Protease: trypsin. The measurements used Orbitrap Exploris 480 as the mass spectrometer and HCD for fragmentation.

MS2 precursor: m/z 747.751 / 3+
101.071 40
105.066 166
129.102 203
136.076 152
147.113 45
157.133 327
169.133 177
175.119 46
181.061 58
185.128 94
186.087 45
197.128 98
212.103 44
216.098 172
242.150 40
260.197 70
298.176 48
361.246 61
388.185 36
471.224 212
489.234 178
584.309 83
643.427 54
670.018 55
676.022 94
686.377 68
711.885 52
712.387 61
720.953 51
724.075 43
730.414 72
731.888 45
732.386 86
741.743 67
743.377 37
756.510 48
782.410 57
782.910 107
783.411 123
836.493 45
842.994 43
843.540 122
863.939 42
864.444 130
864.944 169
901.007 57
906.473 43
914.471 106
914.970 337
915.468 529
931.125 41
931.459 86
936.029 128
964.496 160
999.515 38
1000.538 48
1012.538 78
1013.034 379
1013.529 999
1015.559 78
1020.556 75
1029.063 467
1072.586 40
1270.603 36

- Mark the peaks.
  {"147.113": "y1", "643.427": "y5", "756.510": "y6", "843.540": "y7", "720.953": "y12(2+)", "842.994": "y14(2+)", "936.029": "y15(2+)", "1000.538": "y16(2+)", "1029.063": "y17(2+)", "686.377": "y17(3+)", "724.075": "y18(3+)", "185.128": "b2", "242.150": "b3", "1270.603": "b11", "743.377": "b13(2+)", "129.102": "y1-H2O", "1020.556": "y17-NH3(2+)", "157.133": "a2", "741.743": "precursor-H2O(3+)", "101.071": "immonium Q"}

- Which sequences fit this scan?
  AIGEWEDRLAEKSLLQRVK 99%